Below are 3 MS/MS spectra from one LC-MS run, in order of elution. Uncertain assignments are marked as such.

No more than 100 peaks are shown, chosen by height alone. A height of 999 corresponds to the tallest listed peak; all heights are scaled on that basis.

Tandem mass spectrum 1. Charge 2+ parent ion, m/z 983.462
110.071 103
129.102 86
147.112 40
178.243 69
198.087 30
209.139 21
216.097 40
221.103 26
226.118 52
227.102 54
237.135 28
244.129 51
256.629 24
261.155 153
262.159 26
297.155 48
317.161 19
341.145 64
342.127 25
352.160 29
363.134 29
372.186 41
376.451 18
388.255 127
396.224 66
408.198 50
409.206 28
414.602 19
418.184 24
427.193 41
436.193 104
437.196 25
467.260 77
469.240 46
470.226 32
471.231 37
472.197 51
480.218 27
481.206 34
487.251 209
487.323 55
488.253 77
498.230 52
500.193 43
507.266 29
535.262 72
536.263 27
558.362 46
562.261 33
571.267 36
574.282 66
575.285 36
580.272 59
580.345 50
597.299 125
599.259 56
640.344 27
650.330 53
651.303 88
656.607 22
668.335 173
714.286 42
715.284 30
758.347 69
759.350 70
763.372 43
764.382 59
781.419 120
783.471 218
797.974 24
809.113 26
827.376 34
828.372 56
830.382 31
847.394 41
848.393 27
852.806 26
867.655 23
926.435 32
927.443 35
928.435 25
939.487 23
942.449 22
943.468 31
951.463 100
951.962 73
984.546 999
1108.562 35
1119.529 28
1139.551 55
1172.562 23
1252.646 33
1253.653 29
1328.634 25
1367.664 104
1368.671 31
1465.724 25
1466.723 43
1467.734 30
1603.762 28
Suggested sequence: GSAM[+15.9949]HVDLHK[+43.0058]AWSPENK
ID confidence: 50%
Runners-up: other (confidence 50%)
Identified fragments: 110.071 imm H, 129.102 y1-H2O, 147.112 y1, 198.087 b3-H2O, 216.097 b3, 244.129 y2-NH3, 261.155 y2, 262.159 y2 iso1, 341.145 int. PEN, 352.160 int. HVD, 363.134 b4, 372.186 y3-H2O, 436.193 b5-CH4SO, 437.196 b5-CH4SO iso1, 469.240 y4-H2O, 470.226 y4-NH3, 472.197 a5, 487.251 y4, 488.253 y4 iso1, 500.193 b5, 535.262 b6-CH4SO, 536.263 b6-CH4SO iso1, 571.267 a6, 574.282 y5, 575.285 y5 iso1, 599.259 b6, 714.286 b7, 715.284 b7 iso1, 763.372 b8-CH4SO, 827.376 b8, 951.463 parent-CH4SO^2, 951.962 parent-CH4SO^2 iso1, 1139.551 y9, 1252.646 y10, 1253.653 y10 iso1, 1367.664 y11, 1368.671 y11 iso1, 1466.723 y12, 1467.734 y12 iso1

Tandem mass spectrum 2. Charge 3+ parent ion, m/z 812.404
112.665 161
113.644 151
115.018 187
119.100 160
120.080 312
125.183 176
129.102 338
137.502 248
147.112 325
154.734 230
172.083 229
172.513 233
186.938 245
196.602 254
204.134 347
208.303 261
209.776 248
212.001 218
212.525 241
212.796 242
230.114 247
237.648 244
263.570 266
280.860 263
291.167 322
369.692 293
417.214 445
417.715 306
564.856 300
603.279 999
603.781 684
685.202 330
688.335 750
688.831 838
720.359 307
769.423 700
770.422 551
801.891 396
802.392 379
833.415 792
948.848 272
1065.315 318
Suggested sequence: FNNHRPYLM[+31.9898]LGINPM[+15.9949]ANLSGK
ID confidence: 35%
Runners-up: other (confidence 65%)
Identified fragments: 120.080 imm F, 129.102 y1-H2O, 147.112 y1, 204.134 y2, 291.167 y3, 417.214 y8^2, 417.715 y8^2 iso1, 603.279 b9^2, 603.781 b9^2 iso1, 688.335 b11^2, 688.831 y13-NH3^2, 769.423 y8-CH4SO, 770.422 y8-CH4SO iso1, 801.891 b13^2, 802.392 b13^2 iso1, 833.415 y8

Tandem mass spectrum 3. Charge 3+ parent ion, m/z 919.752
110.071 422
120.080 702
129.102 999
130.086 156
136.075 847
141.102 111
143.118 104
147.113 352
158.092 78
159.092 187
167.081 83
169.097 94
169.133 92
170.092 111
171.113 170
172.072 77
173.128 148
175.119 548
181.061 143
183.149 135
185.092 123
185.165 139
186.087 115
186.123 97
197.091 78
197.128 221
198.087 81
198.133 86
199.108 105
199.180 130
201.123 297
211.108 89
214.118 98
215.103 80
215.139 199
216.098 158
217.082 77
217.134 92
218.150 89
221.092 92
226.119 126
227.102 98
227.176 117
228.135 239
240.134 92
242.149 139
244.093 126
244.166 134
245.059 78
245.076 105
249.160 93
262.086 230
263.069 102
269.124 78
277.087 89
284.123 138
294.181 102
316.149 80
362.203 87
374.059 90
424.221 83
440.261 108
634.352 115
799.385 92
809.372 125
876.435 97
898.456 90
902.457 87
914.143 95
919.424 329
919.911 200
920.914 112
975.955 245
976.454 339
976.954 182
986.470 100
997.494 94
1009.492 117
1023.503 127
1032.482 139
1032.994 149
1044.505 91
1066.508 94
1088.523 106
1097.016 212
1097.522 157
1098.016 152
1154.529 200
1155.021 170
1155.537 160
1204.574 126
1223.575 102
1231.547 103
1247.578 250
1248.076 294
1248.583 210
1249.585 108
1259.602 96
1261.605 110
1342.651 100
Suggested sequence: NM[+15.9949]SVDELIGYAANEWNDEERIDR selected as M+2
ID confidence: 90%
Matched intensity: 29%; Backbone bonds with an ion: 7 of 22; Residues whose order the peaks leave open: N1-M2, S3-V4, I8-Y10, A11-D22
Identified fragments: 136.075 imm Y, 158.092 y1-NH3, 159.092 imm W, 175.119 y1, 198.087 b2-CH4SO, 245.059 b2-NH3, 262.086 b2, 809.372 y13^2, 975.955 y16^2, 976.454 y16^2 iso1, 976.954 y16^2 iso2, 1032.482 y17^2, 1097.016 y18^2, 1097.522 y18^2 iso1, 1098.016 y18^2 iso2, 1154.529 y19^2, 1155.021 y19^2 iso1, 1247.578 y21^2, 1248.076 y21^2 iso1, 1248.583 y21^2 iso2

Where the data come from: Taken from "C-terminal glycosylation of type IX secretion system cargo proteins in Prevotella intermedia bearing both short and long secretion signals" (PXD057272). Sample source (organism): Prevotella intermedia ATCC 25611 = DSM 20706. The sample: strain: ATCC 25611; medium: brain-heart infusion and tryptic soy broth with hemin, vitamin K and cysteine; time: 24 h growth. Protein digestion was performed with trypsin. The instrument in this experiment was Orbitrap Fusion Lumos.